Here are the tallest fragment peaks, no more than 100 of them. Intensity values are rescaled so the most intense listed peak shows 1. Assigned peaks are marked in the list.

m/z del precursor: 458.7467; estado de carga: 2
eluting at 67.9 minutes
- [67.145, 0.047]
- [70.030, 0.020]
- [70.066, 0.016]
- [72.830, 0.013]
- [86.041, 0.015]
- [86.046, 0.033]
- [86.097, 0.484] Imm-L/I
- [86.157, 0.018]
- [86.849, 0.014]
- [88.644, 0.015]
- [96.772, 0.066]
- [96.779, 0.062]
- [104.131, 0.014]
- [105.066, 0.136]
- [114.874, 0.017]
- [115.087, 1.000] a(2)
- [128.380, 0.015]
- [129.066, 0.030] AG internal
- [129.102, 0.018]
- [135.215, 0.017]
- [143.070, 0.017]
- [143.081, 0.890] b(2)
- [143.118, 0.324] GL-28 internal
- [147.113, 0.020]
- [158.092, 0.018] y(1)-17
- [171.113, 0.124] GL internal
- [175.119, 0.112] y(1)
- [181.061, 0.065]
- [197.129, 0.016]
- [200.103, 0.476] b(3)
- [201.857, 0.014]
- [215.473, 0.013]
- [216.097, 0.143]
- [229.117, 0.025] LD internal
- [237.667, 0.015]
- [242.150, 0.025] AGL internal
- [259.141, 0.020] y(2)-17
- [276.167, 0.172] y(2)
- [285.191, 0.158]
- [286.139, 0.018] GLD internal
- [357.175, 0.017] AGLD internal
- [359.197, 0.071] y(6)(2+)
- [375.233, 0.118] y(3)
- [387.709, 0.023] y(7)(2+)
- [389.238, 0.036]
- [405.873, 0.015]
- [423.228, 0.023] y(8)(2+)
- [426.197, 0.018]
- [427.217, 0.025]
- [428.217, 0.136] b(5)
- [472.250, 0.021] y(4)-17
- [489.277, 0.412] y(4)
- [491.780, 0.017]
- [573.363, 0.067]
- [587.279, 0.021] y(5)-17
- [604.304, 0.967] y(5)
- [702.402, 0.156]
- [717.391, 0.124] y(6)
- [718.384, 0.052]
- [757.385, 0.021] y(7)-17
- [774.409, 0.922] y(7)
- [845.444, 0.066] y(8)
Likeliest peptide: AAGLDNVTR (firm, 99%)
Mods: none
Error: +1.6 ppm
Precursor neutral mass: 915.479 Da
Peptide ends: one end was not made by the enzyme
Order not shown by the fragments: none

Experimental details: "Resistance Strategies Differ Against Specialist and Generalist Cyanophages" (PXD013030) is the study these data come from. The proteins had been digested by trypsin. Data were collected with HCD fragmentation on Q Exactive.